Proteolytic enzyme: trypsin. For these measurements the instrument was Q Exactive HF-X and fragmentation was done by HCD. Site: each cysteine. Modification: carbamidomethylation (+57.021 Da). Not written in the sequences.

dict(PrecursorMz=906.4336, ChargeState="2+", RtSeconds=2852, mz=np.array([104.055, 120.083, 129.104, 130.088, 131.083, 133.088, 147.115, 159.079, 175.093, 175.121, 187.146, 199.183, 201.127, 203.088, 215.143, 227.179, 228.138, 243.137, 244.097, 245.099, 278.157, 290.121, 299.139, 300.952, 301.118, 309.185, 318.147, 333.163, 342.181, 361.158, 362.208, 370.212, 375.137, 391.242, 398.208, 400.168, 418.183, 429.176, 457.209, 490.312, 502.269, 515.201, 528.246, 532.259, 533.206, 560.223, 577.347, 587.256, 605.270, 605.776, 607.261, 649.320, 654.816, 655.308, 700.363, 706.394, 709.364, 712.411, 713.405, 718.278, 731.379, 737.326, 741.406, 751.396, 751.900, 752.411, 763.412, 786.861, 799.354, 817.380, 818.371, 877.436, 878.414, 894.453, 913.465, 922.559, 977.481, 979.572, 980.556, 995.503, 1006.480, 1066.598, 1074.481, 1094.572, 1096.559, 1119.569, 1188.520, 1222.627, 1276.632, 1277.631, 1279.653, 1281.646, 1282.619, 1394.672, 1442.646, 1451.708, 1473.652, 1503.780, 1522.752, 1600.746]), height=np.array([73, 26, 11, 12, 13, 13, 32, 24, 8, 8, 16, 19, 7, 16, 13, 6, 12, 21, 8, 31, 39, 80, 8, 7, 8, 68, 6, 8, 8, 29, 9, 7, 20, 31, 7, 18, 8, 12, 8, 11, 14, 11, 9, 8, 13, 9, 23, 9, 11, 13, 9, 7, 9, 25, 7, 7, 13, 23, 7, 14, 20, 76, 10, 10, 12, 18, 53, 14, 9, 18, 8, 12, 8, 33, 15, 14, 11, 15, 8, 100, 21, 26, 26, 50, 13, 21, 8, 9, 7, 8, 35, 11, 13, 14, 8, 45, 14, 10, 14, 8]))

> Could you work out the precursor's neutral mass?
Neutral mass: 1810.853 Da; formula: (m/z − 1.00728) × 2.

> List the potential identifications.
1. SAMAGDGQVTMGESVIMK (confident, 99%)

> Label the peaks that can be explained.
{"995.503": "y9", "290.121": "b3", "104.055": "Imm-M", "763.412": "y7", "1094.572": "y10", "1451.708": "y14", "278.157": "y2", "1279.653": "y12", "894.453": "y8", "147.115": "y1", "391.242": "y3", "361.158": "b4", "159.079": "b2", "577.347": "y5", "375.137": "int MAGD", "400.168": "b5-H2O", "203.088": "int AM", "1394.672": "y13", "1522.752": "y15", "533.206": "b6", "131.083": "a2", "130.088": "y1-NH3", "228.138": "int QV", "129.104": "y1-H2O", "490.312": "y4", "515.201": "b6-H2O", "1222.627": "y11", "799.354": "b9-H2O", "175.093": "int AM-CO", "418.183": "b5", "244.097": "int AGD", "301.118": "int DGQ", "333.163": "a4", "706.394": "y6", "201.127": "int VT"}